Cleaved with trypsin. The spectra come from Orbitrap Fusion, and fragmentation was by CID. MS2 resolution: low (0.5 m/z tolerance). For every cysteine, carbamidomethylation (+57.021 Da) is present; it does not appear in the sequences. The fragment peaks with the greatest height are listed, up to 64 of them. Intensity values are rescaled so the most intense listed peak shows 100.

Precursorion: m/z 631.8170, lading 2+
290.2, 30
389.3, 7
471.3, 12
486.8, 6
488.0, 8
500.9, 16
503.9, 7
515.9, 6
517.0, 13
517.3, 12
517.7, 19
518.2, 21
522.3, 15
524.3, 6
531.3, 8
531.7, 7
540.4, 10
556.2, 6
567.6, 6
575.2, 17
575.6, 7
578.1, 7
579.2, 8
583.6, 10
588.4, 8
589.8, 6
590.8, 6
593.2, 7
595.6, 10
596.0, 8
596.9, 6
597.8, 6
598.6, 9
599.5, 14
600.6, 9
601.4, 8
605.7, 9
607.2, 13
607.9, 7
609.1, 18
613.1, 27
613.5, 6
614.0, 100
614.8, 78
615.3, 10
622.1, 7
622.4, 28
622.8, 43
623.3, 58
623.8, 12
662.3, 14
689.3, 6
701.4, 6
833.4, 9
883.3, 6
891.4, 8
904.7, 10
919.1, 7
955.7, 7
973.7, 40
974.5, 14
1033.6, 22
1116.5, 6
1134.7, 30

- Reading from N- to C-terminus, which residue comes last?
  R = arginine.

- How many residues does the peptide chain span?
  11 residues long.

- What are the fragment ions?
  290.2 (y2 +DR), 518.2 (y4 +ID), 575.2 (y5 +G), 662.3 (y6 +S), 904.7 (y8 +EL), 1033.6 (y9 +E), 517.3 (y9^2), 1134.7 (y10 +T), 973.7 (b9), 1116.5 (y10-H2O), 471.3 (b4-NH3), 622.8 (parent-H2O^2), 974.5 (b9 iso1)

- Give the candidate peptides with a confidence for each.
  KTEELSGIDDR
P(correct): 99%

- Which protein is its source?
  Pre-mRNA-processing protein 40C (PRP40C, Q9LT25), residues 226 to 236; it is shared, with other genes numbering 3.

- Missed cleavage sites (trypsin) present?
  The enzyme failed to cut after K1, giving a count of 1.

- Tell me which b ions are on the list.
  b9.